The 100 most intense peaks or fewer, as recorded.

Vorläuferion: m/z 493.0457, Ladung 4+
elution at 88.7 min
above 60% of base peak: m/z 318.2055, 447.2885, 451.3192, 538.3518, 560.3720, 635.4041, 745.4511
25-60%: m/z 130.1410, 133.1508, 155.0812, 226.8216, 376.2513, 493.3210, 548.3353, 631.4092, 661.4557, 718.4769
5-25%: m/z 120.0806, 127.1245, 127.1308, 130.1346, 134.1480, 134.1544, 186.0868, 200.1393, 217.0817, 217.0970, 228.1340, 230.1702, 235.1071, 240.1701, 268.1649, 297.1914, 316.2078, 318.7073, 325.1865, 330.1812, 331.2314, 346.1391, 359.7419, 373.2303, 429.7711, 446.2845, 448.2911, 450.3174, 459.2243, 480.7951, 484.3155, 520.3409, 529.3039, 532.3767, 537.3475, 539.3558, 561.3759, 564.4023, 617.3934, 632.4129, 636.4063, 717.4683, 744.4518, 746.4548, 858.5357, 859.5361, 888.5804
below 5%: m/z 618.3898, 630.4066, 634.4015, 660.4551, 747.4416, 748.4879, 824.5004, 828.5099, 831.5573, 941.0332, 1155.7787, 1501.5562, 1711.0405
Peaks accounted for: 451.3192 = y1, 538.3518 = y2, 635.4041 = y3, 318.2055 = y3++, 748.4879 = y4, 376.2513 = b1, 447.2885 = b2, 560.3720 = b3, 631.4092 = b4, 745.4511 = b5, 858.5357 = b6, 520.3409 = y2-H2O, 617.3934 = y3-H2O, 532.3767 = a3, 186.0868 = int(AN), 200.1393 = int(NL-CO), 217.0817 = int(SE), 217.0970 = int(FS-H2O), 228.1340 = int(NL), 235.1071 = int(FS), 120.0806 = imm(F), 127.1245 = reporter ion, 127.1308 = reporter ion, 130.1346 = reporter ion, 130.1410 = reporter ion, 133.1508 = reporter ion, 134.1480 = reporter ion, 134.1544 = reporter ion, 318.7073 = y3++ isotope, 448.2911 = b2 isotope, 539.3558 = y2 isotope, 561.3759 = b3 isotope, 632.4129 = b4 isotope, 636.4063 = y3 isotope, 746.4548 = b5 isotope, 859.5361 = b6 isotope
Possible peptides:
1) [+304.2071]-AALANLFSELPSK[+304.2071] - low, 50%
2) [+304.2071]-AALANIFSELPSK[+304.2071] - low, 50%
Mass alone cannot separate the I and L versions.
Measured neutral mass: 1968.154 Da

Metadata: Proteolytic enzyme: trypsin. The instrument was Orbitrap Fusion Lumos.